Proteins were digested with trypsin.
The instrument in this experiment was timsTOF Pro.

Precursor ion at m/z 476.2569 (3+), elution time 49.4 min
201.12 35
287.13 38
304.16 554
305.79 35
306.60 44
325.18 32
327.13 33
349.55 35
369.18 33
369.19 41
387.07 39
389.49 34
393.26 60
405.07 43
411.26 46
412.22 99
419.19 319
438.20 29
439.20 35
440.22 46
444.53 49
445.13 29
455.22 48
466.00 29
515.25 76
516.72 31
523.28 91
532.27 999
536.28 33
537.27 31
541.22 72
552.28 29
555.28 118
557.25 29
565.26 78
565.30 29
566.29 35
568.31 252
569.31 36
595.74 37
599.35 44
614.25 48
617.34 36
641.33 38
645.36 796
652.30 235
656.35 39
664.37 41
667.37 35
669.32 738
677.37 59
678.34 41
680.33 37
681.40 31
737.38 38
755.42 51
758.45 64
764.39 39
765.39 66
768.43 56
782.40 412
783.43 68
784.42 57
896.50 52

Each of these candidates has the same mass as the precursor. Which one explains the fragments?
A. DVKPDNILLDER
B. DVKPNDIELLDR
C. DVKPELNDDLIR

Option A: DVKPDNILLDER. A count of matched b and y ions gives 8 for A, 5 for B and 0 for C.

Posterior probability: 99%
Annotation:
287.13,y2-NH3
304.16,y2
325.18,b3-H2O
327.13,internal PDN
419.19,y3
515.25,y4-NH3
532.27,y4
537.27,b5-H2O
555.28,b5
641.33,a6
645.36,y5
652.30,b6-NH3
669.32,b6
758.45,y6
764.39,b7-H2O
765.39,b7-NH3
782.40,b7